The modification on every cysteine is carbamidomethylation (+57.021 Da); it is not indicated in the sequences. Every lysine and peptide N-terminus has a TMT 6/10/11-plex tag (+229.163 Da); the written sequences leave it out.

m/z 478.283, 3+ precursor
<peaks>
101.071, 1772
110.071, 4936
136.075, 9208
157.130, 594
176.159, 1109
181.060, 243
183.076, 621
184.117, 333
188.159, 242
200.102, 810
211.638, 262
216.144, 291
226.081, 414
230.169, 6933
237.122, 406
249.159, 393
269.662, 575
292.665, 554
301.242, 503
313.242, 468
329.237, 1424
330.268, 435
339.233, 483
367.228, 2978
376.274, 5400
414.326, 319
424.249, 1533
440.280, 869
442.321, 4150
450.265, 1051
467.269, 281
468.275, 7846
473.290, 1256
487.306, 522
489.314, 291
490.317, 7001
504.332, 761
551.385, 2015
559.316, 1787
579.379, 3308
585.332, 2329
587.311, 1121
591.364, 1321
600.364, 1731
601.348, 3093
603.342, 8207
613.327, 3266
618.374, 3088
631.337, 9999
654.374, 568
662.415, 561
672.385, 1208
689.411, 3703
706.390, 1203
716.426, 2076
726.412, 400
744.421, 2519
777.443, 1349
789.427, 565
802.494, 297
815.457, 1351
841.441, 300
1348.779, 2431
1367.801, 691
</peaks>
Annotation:
- y1, 376.27
- y2, 490.32
- y3, 618.37
- y4, 689.41
- y5, 802.49
- b1, 367.23
- b1(2+), 184.12
- b2, 468.28
- b3, 631.34
- b4, 744.42
- b5, 815.46
- y2-NH3, 473.29
- y3-H2O, 600.36
- y3-NH3, 601.35
- y4-NH3, 672.39
- b2-H2O, 450.27
- b3-H2O, 613.33
- b4-H2O, 726.41
- a1, 339.23
- a2, 440.28
- a3, 603.34
- a4, 716.43
- internal AQ, 200.10
- Q immonium, 101.07
- H immonium, 110.07
- Y immonium, 136.08
- tag ion, 230.17
Interpretation: HTYIAQNK
Confidence: near certain
Bonds covered: 7 of 7 | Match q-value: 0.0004 | Source protein: Integrin alpha-2 domain-containing protein (NEMVEDRAFT_v1g238305, A7RHH6) | Taxon: Nematostella vectensis | Neutral mass: 1431.827 Da | Order not fixed by the main ion series: none

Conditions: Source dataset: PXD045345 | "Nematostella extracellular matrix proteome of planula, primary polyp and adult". The sample was prepared from Nematostella vectensis. Sample conditions: material: decellularized mesoglea (extracellular matrix). enzyme=trypsin. Instrument = Q Exactive.